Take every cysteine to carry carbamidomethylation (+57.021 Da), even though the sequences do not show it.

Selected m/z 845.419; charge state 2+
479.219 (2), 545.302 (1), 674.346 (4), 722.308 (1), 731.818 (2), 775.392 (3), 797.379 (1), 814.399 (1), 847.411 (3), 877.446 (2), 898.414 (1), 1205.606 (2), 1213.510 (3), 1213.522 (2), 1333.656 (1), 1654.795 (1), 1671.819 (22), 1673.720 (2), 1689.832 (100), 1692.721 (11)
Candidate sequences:
- QDLQDK(+86.04)TTEEQLR, tentative, 40%
Assigned peaks: 545.302 -> y4, 674.346 -> y5, 775.392 -> y6, 814.399 -> b6, 898.414 -> b7-NH3, 1205.606 -> y9, 1333.656 -> y10, 1689.832 -> parent

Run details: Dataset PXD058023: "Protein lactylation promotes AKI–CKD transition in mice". Derived from Mus musculus. Sample details: material: kidney. Proteins were subjected to digestion with trypsin. Recorded on timsTOF Pro. Where isotope peaks gave a fragment's charge, it was converted to its singly charged m/z.